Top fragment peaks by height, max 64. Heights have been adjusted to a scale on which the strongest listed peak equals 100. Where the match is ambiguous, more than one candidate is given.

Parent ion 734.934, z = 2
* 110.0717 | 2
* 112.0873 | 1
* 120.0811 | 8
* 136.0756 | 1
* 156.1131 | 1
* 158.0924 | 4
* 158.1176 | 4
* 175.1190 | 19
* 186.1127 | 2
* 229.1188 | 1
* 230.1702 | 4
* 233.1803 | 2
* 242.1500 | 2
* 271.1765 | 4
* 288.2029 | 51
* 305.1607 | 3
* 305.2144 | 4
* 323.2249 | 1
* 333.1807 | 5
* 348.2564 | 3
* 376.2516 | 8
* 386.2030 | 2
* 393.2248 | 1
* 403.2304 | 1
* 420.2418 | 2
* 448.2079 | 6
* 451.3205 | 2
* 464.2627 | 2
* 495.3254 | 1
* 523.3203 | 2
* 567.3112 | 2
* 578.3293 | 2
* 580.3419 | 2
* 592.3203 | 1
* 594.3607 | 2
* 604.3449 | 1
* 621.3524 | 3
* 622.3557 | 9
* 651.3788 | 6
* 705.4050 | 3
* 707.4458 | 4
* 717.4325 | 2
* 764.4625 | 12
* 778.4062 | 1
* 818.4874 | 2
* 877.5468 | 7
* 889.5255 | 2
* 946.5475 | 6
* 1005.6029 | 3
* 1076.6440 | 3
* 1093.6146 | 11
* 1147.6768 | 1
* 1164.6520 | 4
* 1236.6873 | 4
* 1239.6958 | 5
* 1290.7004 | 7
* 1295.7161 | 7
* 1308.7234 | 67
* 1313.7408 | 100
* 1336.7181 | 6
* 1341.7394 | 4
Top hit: [TMTpro]-AFGALLQAAFR [99%]
Share of listed intensity explained: 27%; Backbone bonds with an ion: 10 of 10; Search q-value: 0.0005; Protein: Polycomb complex protein BMI-1 isoform X3 (BMI1, A0A9F3QS06); Precursor neutral mass: 1467.853 Da; Order not fixed by the main ion series: none
Fragment annotation: 175.12 is y1, 393.22 is y3, 464.26 is y4, 592.32 is y5, 705.41 is y6, 818.49 is y7, 889.53 is y8, 946.55 is y9, 1093.61 is y10, 376.25 is b1, 523.32 is b2, 580.34 is b3, 651.38 is b4, 764.46 is b5, 877.55 is b6, 1005.60 is b7, 1076.64 is b8, 1147.68 is b9, 158.09 is y1-NH3, 305.16 is y2-NH3, 348.26 is a1, 495.33 is a2, 242.15 is internal-GAL, 112.09 is imm. R-NH3, 120.08 is imm. F, 305.21 is tag ion

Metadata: In terms of species, the sample is from Python bivittatus. The protein sample was treated with trypsin for digestion. Data acquired on Q Exactive HF-X. Fragment peaks have been charge-reduced to 1+ wherever their charge could be determined.